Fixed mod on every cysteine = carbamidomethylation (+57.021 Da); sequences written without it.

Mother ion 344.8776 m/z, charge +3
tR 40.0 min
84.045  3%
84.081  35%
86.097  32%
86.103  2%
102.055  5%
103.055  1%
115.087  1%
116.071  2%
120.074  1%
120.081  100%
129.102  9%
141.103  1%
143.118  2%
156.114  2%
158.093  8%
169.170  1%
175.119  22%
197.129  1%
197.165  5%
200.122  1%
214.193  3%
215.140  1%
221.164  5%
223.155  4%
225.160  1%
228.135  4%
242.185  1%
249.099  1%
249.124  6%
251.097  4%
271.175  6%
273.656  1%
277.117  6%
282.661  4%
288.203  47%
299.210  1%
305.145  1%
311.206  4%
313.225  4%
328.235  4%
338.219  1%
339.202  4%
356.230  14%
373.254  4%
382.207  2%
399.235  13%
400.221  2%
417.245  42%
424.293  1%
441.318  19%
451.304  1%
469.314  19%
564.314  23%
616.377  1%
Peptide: KLGGIFELR
Confidence in the match: high
Lower-ranked matches: none found
Mods: none
Calculated mass: 1031.6128 Da
Share of listed intensity explained: 88%
Source protein: NIPSNAP domain-containing protein (BJF96_g5363, A0A2J8C343)
Protein's organism: Verticillium dahliae
Peak annotations:
84.045 → immonium E-H2O
84.081 → immonium K-NH3
86.097 → immonium L/I
102.055 → immonium E
120.081 → immonium F
141.103 → b(3)-H2O++
158.093 → y(1)-NH3
175.119 → y(1)
200.122 → y(3)-H2O++
214.193 → a(2)
225.160 → b(2)-NH3
228.135 → int LGG
242.185 → b(2)
249.124 → int FE-CO
271.175 → y(2)-NH3
273.656 → y(4)-H2O++
277.117 → int FE
282.661 → y(4)++
288.203 → y(2)
299.210 → b(3)
328.235 → a(4)
338.219 → b(4)-H2O
339.202 → y(5)++
356.230 → b(4)
399.235 → y(3)-H2O
400.221 → y(3)-NH3
417.245 → y(3)
441.318 → a(5)
451.304 → b(5)-H2O
469.314 → b(5)
564.314 → y(4)
616.377 → b(6)

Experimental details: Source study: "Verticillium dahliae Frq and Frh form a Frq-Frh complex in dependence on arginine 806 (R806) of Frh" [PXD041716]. The sample comes from Verticillium dahliae JR2. Conditions of this sample: strain: JR2; material: mycelium; medium: simulated xylem medium (liquid); time: 2 days. Proteolysis: trypsin. Instrument used: Q Exactive HF. Fragmentation used: HCD.